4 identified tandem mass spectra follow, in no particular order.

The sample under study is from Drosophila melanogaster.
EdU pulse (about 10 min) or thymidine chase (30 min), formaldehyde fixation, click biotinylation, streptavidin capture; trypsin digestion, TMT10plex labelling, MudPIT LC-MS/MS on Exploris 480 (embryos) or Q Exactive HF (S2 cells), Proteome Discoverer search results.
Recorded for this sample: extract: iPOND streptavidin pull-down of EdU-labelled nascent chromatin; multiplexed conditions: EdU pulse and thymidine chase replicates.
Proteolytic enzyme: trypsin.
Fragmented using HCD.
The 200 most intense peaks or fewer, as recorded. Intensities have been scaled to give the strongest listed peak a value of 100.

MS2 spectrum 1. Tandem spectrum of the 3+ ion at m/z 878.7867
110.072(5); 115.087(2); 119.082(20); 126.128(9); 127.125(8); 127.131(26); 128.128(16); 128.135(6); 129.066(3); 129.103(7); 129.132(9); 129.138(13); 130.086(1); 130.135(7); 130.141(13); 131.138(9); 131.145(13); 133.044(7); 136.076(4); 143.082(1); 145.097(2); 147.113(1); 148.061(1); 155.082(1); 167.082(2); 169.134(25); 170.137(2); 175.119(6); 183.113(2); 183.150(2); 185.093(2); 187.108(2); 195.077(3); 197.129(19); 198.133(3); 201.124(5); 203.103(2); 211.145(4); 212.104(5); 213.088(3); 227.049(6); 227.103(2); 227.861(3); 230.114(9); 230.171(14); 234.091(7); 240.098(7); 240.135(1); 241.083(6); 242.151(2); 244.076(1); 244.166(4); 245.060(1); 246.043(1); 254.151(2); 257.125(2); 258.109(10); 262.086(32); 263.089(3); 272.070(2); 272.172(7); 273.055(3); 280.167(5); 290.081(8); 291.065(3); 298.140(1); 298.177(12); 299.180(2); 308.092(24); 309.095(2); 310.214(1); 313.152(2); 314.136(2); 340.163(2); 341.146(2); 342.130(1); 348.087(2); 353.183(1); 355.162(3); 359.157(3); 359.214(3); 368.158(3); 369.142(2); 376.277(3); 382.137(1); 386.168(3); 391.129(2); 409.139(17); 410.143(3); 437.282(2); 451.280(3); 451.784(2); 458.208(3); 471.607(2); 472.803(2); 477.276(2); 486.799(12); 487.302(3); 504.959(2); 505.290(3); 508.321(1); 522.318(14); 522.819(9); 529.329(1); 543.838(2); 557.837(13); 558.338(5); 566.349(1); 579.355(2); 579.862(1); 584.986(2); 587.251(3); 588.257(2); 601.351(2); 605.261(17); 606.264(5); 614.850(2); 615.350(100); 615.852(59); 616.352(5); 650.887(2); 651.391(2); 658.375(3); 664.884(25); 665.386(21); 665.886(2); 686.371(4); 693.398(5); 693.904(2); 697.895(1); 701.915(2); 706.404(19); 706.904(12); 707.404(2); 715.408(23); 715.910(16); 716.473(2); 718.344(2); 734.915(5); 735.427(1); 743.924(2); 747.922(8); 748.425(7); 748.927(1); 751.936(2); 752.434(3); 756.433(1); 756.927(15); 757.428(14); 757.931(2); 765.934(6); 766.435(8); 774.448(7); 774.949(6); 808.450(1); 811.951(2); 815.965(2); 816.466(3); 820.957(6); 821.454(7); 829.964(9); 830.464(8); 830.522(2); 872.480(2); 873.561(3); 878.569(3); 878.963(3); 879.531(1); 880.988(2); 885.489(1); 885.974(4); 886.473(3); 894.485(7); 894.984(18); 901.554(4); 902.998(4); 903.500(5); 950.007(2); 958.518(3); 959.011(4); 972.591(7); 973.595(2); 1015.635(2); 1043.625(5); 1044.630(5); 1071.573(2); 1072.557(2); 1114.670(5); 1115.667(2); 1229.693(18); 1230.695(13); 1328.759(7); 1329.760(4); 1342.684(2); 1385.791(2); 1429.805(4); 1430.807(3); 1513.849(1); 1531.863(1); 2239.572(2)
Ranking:
#1 (+229.16)-EK(+229.16)NAAAADVTTQEQLPVTC(+57.02)E at M+1 | 0.98
Elemental formula: C105[13C]8H187N27[15N]2O40S | Calculated mass: 2632.3420 Da | Intensity explained: 79% | Bond coverage: 18 of 19
Peak annotations: 148.06 y_1, 308.09 y_2, 409.14 y_3, 605.26 y_5, 718.34 y_6, 359.21 b_1, 716.47 b_2, 830.52 b_3, 901.55 b_4, 451.28 b_4++, 972.59 b_5, 486.80 b_5++, 1043.63 b_6, 522.32 b_6++, 1114.67 b_7, 557.84 b_7++, 1229.69 b_8, 615.35 b_8++, 1328.76 b_9, 664.88 b_9++, 1429.81 b_10, 715.41 b_10++, 765.93 b_11++, 829.96 b_12++, 894.49 b_13++, 958.52 b_14++, 290.08 y_2-H2O, 391.13 y_3-H2O, 587.25 y_5-H2O, 706.40 b_10-H2O++, 756.93 b_11-H2O++, 820.96 b_12-H2O++, 821.45 b_12-NH3++, 885.97 b_13-NH3++, 950.01 b_14-NH3++, 873.56 a_4, 1015.64 a_6, 115.09 internal-AA-CO, 143.08 internal-AA, 169.13 internal-PV-CO, 183.11 internal-VT-H2O, 183.15 internal-LP-CO, 185.09 internal-TT-H2O, 197.13 internal-PV, 201.12 internal-VT, 203.10 internal-TT, 211.15 internal-LP, 212.10 internal-TQ-H2O, 230.11 internal-TQ, 234.09 internal-TC(+57.02)-CO, 240.10 internal-QE-H2O, 242.15 internal-QL, 244.08 internal-TC(+57.02)-H2O, 257.13 internal-NAA, 258.11 internal-QE, 262.09 internal-TC(+57.02), 280.17 internal-PVT-H2O, 298.18 internal-PVT, 310.21 internal-LPV, 341.15 internal-TQE-H2O, 359.16 internal-TQE, 368.16 internal-QEQ-H2O, 386.17 internal-QEQ, 458.21 internal-PVTC(+57.02), 133.04 Imm-C(cam), 230.17 intact tag, 126.13 reporter, 127.13 reporter, 127.13 reporter, 128.13 reporter, 128.14 reporter, 129.13 reporter, 129.14 reporter, 130.14 reporter, 130.14 reporter, 131.14 reporter, 131.15 reporter, 170.14 internal-PV-CO isotope, 198.13 internal-PV isotope, 263.09 internal-TC(+57.02) isotope, 299.18 internal-PVT isotope, 309.10 y_2 isotope, 410.14 y_3 isotope, 451.78 b_4++ isotope, 487.30 b_5++ isotope, 522.82 b_6++ isotope, 558.34 b_7++ isotope, 588.26 y_5-H2O isotope, 606.26 y_5 isotope, 615.85 b_8++ isotope, 616.35 b_8++ 2nd isotope, 665.39 b_9++ isotope, 665.89 b_9++ 2nd isotope, 706.90 b_10-H2O++ isotope, 707.40 b_10-H2O++ 2nd isotope, 715.91 b_10++ isotope, 757.43 b_11-H2O++ isotope, 757.93 b_11-H2O++ 2nd isotope, 766.44 b_11++ isotope, 830.46 b_12++ isotope, 886.47 b_13-NH3++ isotope, 894.98 b_13++ isotope, 973.60 b_5 isotope, 1044.63 b_6 isotope, 1115.67 b_7 isotope, 1230.70 b_8 isotope, 1329.76 b_9 isotope, 1430.81 b_10 isotope

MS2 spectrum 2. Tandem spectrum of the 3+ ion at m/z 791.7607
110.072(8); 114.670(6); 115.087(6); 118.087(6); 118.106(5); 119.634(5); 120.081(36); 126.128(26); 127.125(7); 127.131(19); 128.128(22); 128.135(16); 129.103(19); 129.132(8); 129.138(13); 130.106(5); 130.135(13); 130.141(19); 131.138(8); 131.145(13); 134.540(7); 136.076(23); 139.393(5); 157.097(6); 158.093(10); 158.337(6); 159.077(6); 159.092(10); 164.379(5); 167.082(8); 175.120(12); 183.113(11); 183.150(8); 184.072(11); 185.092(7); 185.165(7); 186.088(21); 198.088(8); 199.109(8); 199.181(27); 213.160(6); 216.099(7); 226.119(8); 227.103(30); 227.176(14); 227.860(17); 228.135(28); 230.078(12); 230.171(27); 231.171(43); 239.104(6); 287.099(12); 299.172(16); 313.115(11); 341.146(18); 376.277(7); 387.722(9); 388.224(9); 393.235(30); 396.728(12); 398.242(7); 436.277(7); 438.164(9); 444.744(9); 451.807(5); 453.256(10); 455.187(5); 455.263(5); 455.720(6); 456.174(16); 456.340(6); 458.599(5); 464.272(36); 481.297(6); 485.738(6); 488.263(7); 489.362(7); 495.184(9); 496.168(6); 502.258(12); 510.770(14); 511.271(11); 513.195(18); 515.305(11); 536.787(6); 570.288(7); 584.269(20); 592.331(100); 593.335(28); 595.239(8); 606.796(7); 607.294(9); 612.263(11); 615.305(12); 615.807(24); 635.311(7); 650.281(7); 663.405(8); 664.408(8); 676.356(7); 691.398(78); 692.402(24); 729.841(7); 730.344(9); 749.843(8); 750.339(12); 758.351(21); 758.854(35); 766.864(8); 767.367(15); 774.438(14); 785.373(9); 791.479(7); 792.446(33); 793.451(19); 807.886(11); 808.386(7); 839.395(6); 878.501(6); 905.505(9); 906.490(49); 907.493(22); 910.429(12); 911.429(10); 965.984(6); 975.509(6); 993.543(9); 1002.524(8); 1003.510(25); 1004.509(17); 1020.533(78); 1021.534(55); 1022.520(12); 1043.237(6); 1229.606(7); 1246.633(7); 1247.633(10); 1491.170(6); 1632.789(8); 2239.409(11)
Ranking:
#1 (+229.16)-YAQVTNNPENDGVINAVLLV at M+1 | 0.90
Elemental formula: C102[13C]4H171N26[15N]O34 | Calculated mass: 2371.2586 Da | Intensity explained: 50% | Bond coverage: 9 of 19
Peak annotations: 118.09 y_1, 231.17 y_2, 393.24 b_1, 464.27 b_2, 592.33 b_3, 691.40 b_4, 906.49 b_6, 1020.53 b_7, 1246.63 b_9, 213.16 y_2-H2O, 774.44 b_5-H2O, 1002.52 b_7-H2O, 1003.51 b_7-NH3, 1229.61 b_9-NH3, 436.28 a_2, 663.41 a_4, 878.50 a_6, 287.10 internal-NDG, 299.17 internal-AQV, 341.15 internal-NPE, 398.24 internal-VINA, 455.19 internal-NNPE, 456.17 internal-PEND, 513.20 internal-PENDG, 612.26 internal-PENDGV, 136.08 Imm-Y, 230.17 intact tag, 126.13 reporter, 127.13 reporter, 127.13 reporter, 128.13 reporter, 128.14 reporter, 129.13 reporter, 129.14 reporter, 130.14 reporter, 130.14 reporter, 131.14 reporter, 131.15 reporter, 593.34 b_3 isotope, 664.41 a_4 isotope, 692.40 b_4 isotope, 907.49 b_6 isotope, 1004.51 b_7-NH3 isotope, 1021.53 b_7 isotope, 1247.63 b_9 isotope

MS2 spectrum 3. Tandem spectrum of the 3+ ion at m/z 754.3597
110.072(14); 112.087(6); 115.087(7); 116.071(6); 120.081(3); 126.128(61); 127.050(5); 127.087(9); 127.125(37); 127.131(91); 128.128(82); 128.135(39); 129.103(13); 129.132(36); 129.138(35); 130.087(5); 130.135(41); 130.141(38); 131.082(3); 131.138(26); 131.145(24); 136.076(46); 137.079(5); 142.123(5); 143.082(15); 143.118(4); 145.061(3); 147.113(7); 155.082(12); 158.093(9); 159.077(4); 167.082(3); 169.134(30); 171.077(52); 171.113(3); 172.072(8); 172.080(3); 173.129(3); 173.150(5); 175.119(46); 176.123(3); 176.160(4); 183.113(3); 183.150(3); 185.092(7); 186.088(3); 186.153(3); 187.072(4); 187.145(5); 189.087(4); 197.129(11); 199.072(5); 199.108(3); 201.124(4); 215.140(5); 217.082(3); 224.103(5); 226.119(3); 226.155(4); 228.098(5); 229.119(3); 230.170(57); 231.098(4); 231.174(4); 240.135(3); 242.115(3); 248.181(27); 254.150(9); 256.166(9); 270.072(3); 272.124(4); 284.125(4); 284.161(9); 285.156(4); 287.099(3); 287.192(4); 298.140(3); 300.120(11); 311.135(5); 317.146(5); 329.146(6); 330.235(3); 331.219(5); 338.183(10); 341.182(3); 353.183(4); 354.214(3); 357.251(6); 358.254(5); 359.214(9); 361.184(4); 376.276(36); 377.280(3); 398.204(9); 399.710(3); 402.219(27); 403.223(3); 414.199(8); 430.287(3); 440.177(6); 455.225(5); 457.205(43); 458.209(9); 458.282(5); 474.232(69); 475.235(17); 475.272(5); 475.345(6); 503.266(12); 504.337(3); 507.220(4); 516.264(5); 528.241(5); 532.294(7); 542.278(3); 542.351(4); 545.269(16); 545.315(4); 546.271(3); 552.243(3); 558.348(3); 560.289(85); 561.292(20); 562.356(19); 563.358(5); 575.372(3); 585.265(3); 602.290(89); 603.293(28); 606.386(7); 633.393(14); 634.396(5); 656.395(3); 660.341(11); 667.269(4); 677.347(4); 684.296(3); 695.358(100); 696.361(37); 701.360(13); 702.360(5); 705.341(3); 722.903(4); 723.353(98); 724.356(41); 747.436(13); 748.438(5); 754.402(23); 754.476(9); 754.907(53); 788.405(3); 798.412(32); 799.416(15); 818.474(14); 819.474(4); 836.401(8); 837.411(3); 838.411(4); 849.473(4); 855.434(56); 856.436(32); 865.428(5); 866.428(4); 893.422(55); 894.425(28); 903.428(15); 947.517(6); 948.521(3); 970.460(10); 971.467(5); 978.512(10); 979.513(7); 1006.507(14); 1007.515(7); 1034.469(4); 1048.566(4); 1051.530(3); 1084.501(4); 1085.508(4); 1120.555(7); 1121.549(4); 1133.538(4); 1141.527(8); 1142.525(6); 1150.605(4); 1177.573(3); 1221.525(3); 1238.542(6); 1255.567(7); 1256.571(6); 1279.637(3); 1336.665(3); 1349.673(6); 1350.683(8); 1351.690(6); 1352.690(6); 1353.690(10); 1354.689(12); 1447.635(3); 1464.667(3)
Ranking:
#1 (+229.16)-GDTGYP(+15.99)GLNGNDGPVGAP(+15.99)GER | 0.90
Elemental formula: C91[13C]4H146N27[15N]O36 | Calculated mass: 2260.0559 Da | Intensity explained: 75% | Bond coverage: 19 of 20
Peak annotations: 175.12 y_1, 361.18 y_3, 474.23 y_4, 545.27 y_5, 602.29 y_6, 701.36 y_7, 798.41 y_8, 399.71 y_8++, 855.43 y_9, 970.46 y_10, 1084.50 y_11, 1141.53 y_12, 1255.57 y_13, 287.19 b_1, 402.22 b_2, 503.27 b_3, 560.29 b_4, 723.35 b_5, 836.40 b_6, 893.42 b_7, 1006.51 b_8, 1120.56 b_9, 1177.57 b_10, 158.09 y_1-NH3, 457.21 y_4-NH3, 528.24 y_5-NH3, 585.27 y_6-NH3, 838.41 y_9-NH3, 1238.54 y_13-NH3, 542.28 b_4-H2O, 705.34 b_5-H2O, 475.27 a_3, 532.29 a_4, 695.36 a_5, 865.43 a_7, 978.51 a_8, 127.09 internal-GP-CO, 131.08 internal-TG-CO, 143.08 internal-P(+15.99)G-CO, 143.12 internal-GL-CO, 155.08 internal-GP, 159.08 internal-TG, 169.13 internal-PV-CO, 171.08 internal-P(+15.99)G, 171.11 internal-GL, 172.07 internal-NG, 185.09 internal-AP(+15.99), 187.07 internal-GE, 189.09 internal-DT-CO, 197.13 internal-PV, 199.07 internal-DT-H2O, 217.08 internal-DT, 242.12 internal-GAP(+15.99), 254.15 internal-GPV, 284.16 internal-P(+15.99)GL, 285.16 internal-GLN, 287.10 internal-GND, 300.12 internal-P(+15.99)GE, 341.18 internal-VGAP(+15.99), 398.20 internal-P(+15.99)GLN, 455.23 internal-P(+15.99)GLNG, 112.09 Imm-R-NH3, 136.08 Imm-Y, 230.17 intact tag, 126.13 reporter, 127.13 reporter, 127.13 reporter, 128.13 reporter, 128.14 reporter, 129.13 reporter, 129.14 reporter, 130.14 reporter, 130.14 reporter, 131.14 reporter, 131.15 reporter, 137.08 Imm-Y isotope, 172.08 internal-P(+15.99)G isotope, 176.12 y_1 isotope, 231.17 intact tag isotope, 403.22 b_2 isotope, 458.21 y_4-NH3 isotope, 475.24 y_4 isotope, 546.27 y_5 isotope, 561.29 b_4 isotope, 603.29 y_6 isotope, 696.36 a_5 isotope, 702.36 y_7 isotope, 724.36 b_5 isotope, 799.42 y_8 isotope, 837.41 b_6 isotope, 856.44 y_9 isotope, 866.43 a_7 isotope, 894.43 b_7 isotope, 971.47 y_10 isotope, 979.51 a_8 isotope, 1007.52 b_8 isotope, 1085.51 y_11 isotope, 1121.55 b_9 isotope, 1142.53 y_12 isotope, 1256.57 y_13 isotope

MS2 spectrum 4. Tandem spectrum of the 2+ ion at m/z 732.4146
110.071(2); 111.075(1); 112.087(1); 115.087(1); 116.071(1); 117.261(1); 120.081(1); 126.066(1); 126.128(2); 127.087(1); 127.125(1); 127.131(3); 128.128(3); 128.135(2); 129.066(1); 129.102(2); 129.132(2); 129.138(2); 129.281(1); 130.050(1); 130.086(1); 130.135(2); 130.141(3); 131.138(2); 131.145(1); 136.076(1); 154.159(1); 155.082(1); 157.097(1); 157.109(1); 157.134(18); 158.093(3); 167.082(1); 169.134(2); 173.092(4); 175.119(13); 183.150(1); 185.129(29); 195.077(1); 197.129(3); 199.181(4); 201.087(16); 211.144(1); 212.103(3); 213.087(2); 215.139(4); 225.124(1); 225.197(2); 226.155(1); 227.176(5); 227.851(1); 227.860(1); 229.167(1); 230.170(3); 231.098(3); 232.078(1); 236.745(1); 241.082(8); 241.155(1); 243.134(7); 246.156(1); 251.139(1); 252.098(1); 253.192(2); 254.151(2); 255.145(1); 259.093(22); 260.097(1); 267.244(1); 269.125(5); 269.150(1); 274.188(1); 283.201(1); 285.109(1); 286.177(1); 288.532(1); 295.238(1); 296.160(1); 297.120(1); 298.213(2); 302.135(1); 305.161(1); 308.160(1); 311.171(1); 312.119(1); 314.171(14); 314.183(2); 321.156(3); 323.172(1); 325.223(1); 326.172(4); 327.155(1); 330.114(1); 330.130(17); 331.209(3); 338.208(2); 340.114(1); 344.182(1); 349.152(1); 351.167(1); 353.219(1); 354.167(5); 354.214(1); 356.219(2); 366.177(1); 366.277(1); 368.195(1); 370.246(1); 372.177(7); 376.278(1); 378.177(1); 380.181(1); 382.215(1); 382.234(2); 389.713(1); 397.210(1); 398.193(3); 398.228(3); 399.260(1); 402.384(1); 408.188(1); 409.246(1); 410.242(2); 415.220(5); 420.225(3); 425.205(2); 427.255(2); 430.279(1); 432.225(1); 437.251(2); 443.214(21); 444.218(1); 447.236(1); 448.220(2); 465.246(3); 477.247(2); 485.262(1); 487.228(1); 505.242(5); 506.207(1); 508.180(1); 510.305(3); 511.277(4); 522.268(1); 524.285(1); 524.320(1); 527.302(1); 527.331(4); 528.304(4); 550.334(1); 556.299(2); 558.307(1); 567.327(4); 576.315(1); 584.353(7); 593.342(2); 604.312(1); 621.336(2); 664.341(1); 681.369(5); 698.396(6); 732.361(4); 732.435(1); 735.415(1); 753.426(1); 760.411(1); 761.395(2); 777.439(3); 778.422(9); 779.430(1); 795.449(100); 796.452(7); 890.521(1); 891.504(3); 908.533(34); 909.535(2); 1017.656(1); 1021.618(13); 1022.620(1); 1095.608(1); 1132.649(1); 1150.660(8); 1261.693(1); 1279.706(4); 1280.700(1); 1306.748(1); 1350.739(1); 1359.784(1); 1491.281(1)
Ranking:
#1 LAEEILPNGPVGVR | 0.99
Elemental formula: C65H110N18O20 | Calculated mass: 1462.8144 Da | Intensity explained: 80% | Bond coverage: 13 of 13
Peak annotations: 175.12 y_1, 274.19 y_2, 331.21 y_3, 430.28 y_4, 527.33 y_5, 584.35 y_6, 698.40 y_7, 795.45 y_8, 398.23 y_8++, 908.53 y_9, 1021.62 y_10, 1150.66 y_11, 1279.71 y_12, 1350.74 y_13, 185.13 b_2, 314.17 b_3, 443.21 b_4, 556.30 b_5, 157.11 y_1-H2O, 158.09 y_1-NH3, 314.18 y_3-NH3, 510.31 y_5-NH3, 567.33 y_6-NH3, 681.37 y_7-NH3, 778.42 y_8-NH3, 389.71 y_8-NH3++, 891.50 y_9-NH3, 1132.65 y_11-H2O, 1261.69 y_12-H2O, 296.16 b_3-H2O, 425.21 b_4-H2O, 157.13 a_2, 286.18 a_3, 415.22 a_4, 528.30 a_5, 127.09 internal-GP-CO, 129.10 internal-VG-CO, 155.08 internal-GP, 157.10 internal-VG, 169.13 internal-PV-CO, 173.09 internal-AE-CO, 183.15 internal-LP-CO, 197.13 internal-PV, 199.18 internal-IL-CO, 201.09 internal-AE, 211.14 internal-LP, 212.10 internal-PN, 215.14 internal-EI-CO, 225.12 internal-EI-H2O, 227.18 internal-IL, 231.10 internal-EE-CO, 241.08 internal-EE-H2O, 243.13 internal-EI, 254.15 internal-GPV, 259.09 internal-EE, 269.13 internal-PNG, 311.17 internal-GPVG, 312.12 internal-AEE-H2O, 330.13 internal-AEE, 338.21 internal-EIL-H2O, 353.22 internal-PVGV, 354.17 internal-EEI-H2O, 356.22 internal-EIL, 366.18 internal-PNGP, 368.20 internal-NGPV, 372.18 internal-EEI, 465.25 internal-PNGPV, 485.26 internal-EEIL, 522.27 internal-PNGPVG, 112.09 Imm-R-NH3, 126.13 reporter, 127.13 reporter, 127.13 reporter, 128.13 reporter, 128.14 reporter, 129.13 reporter, 129.14 reporter, 130.14 reporter, 130.14 reporter, 131.14 reporter, 131.15 reporter, 260.10 internal-EE isotope, 444.22 b_4 isotope, 779.43 y_8-NH3 isotope, 796.45 y_8 isotope, 909.54 y_9 isotope, 1022.62 y_10 isotope, 1280.70 y_12 isotope